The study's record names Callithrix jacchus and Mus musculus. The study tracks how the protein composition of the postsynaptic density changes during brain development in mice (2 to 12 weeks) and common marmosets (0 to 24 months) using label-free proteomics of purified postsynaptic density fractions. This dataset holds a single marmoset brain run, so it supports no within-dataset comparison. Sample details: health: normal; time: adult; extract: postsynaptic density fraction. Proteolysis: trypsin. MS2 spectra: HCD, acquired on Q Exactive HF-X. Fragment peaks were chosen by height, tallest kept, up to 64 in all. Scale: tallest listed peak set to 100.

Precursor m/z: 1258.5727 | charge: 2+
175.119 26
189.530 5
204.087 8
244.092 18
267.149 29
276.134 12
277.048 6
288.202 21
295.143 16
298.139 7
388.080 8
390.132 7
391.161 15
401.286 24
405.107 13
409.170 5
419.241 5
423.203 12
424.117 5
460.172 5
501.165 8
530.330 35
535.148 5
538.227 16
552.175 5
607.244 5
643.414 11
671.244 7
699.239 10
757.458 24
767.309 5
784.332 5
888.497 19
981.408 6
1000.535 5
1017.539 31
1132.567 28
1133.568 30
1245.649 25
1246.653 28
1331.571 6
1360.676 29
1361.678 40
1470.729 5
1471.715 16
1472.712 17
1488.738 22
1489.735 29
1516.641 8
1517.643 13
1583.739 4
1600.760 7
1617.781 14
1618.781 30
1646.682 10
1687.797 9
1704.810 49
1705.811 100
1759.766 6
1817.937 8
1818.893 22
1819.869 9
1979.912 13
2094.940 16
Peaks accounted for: 175.119: y1; 419.241: y3; 981.408: y8; 1516.641: y13; 1000.535: b9; 1517.643: y13 13C
Peptide matches:
#1 VTSLDELLEGESYVC(+58.01)ASNEPFR - 60%
#2 another sequence or form - 40%
Precursor neutral mass: 2515.131 Da